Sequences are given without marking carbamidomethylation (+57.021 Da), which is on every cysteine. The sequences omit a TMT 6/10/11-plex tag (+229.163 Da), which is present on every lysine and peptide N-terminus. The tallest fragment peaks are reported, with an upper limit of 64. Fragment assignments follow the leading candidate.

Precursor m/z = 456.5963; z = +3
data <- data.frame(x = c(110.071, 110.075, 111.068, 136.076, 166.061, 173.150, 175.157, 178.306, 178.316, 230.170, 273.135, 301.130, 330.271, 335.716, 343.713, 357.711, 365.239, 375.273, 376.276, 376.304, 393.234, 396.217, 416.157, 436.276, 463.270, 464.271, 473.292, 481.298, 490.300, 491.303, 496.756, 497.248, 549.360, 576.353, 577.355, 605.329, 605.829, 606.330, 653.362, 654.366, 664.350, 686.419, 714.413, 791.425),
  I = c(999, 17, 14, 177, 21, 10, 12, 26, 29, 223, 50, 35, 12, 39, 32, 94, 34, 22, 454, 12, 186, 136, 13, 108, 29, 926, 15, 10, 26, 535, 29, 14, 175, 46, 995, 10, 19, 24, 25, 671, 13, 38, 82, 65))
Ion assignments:
mz,ion
376.276,y_1
491.303,y_2
654.366,y_3
791.425,y_4
396.217,y_4 2+
393.234,b_1
464.271,b_2
577.355,b_3
714.413,b_4
357.711,b_4 2+
496.756,b_6 2+
473.292,y_2-H2O
365.239,a_1
436.276,a_2
549.360,a_3
686.419,a_4
273.135,int HY-CO
301.130,int HY
416.157,int HYD
110.071,imm(H)
136.076,imm(Y)
230.170,whole tag
Best candidate: YAIHYDK
Match probability: 99%
Other contenders: none
Formula: C59[13C]8H100N12[15N]2O16 | Monoisotopic mass: 1366.7651 Da | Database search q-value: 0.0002 | Residues whose order the peaks leave open: none

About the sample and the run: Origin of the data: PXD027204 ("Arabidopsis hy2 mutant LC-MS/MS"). The specimen is from Arabidopsis thaliana. Experimental condition: strain: Col-4; material: seedlings; genotype: wild type; medium: half-strength Murashige and Skoog, 1% sucrose, agar; fraction: 5. Proteins were digested with trypsin. Note that the data were acquired on Orbitrap Fusion Lumos with HCD fragmentation.